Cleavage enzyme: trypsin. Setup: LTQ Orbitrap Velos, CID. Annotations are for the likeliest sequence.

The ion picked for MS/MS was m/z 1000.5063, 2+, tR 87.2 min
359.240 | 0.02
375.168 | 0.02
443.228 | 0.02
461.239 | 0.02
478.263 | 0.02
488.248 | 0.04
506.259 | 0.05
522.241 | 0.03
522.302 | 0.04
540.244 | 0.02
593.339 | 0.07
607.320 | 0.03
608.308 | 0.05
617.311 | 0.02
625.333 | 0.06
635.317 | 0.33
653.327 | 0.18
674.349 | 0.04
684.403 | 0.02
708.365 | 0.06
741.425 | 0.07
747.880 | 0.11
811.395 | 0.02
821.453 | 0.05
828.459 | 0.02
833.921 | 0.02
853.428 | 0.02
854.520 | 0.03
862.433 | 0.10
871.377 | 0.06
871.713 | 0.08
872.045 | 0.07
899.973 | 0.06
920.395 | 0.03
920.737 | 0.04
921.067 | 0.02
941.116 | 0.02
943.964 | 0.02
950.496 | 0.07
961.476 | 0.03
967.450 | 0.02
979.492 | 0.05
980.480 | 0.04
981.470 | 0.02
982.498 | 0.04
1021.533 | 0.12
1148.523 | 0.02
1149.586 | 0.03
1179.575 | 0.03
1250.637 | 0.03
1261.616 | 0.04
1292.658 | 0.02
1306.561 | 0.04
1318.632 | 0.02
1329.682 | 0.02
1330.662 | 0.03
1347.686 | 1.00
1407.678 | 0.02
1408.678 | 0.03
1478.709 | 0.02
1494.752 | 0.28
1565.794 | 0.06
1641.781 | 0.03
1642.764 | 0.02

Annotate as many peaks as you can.
- y3, 359.240
- a5, 478.263
- b5-H2O, 488.248
- b5, 506.259
- y4, 522.302
- y5, 593.339
- y11-NH3(2+), 617.311
- a6, 625.333
- b6-H2O, 635.317
- b6, 653.327
- y12(2+), 674.349
- y6, 708.365
- y13(2+), 747.880
- y7, 821.453
- y15(2+), 833.921
- y16-H2O(2+), 853.428
- y16(2+), 862.433
- y17(2+), 943.964
- y8, 950.496
- b9-H2O, 961.476
- b9, 979.492
- y9, 1021.533
- y10, 1149.586
- b11, 1179.575
- y11, 1250.637
- b12, 1292.658
- y12-H2O, 1329.682
- y12-NH3, 1330.662
- y12, 1347.686
- b13, 1407.678
- b13 M+1, 1408.678
- b14, 1478.709
- y13, 1494.752
- y14, 1565.794
- b15, 1641.781

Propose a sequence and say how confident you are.
#1 IYGTAFPTQAELDAYLAR	almost certain

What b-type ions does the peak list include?
b5, b6, b9, b11, b12, b13, b14 and b15.

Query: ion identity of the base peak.
m/z 1347.686, ion y12, the last 12 residues (PTQAELDAYLAR), charge 1+.

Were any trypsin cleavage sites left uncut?
It has none.